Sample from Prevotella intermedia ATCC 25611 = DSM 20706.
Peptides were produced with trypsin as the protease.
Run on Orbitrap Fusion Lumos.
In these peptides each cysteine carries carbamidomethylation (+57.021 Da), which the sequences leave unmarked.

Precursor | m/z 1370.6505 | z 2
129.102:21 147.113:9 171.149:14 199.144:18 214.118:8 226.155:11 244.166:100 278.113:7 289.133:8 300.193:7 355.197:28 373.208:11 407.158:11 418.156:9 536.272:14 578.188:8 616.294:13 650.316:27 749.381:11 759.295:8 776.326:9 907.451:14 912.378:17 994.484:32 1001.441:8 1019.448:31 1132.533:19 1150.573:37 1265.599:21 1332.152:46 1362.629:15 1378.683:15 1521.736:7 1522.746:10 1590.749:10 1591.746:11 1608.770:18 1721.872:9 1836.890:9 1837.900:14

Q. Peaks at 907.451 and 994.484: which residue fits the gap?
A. The residue matching the gap of 87.033 is serine (S), residue mass 87.032.

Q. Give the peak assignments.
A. 129.102 [y_1-H2O]; 147.113 [y_1]; 171.149 [a_2]; 199.144 [b_2]; 214.118 [int. VN]; 226.155 [y_2-H2O]; 244.166 [y_2]; 278.113 [int. NY]; 289.133 [int. CK]; 300.193 [b_3]; 355.197 [y_3-H2O]; 373.208 [y_3]; 407.158 [int. NYE]; 418.156 [int. TSDN]; 536.272 [y_4]; 616.294 [b_6]; 650.316 [y_5]; 749.381 [y_6]; 759.295 [b_7-NH3]; 776.326 [b_7]; 907.451 [y_8]; 994.484 [y_9]; 1001.441 [b_9-H2O]; 1019.448 [b_9]; 1132.533 [b_10]; 1521.736 [y_14]; 1522.746 [y_14 13C]; 1590.749 [y_15-H2O]; 1591.746 [y_15-NH3]; 1608.770 [y_15]; 1721.872 [y_16]; 1836.890 [y_17]; 1837.900 [y_17 13C]

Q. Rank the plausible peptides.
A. VVTSDNCKDLSEIDGISGTVNYEPK
Estimated confidence: 0.99
Alternatives: none found

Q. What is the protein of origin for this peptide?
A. Peptidase (CTI18_11330, A0A2G8I7K0), residues 41 to 65.

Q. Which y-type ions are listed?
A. y1, y2, y3, y4, y5, y6, y8, y9, y14, y15, y16 and y17.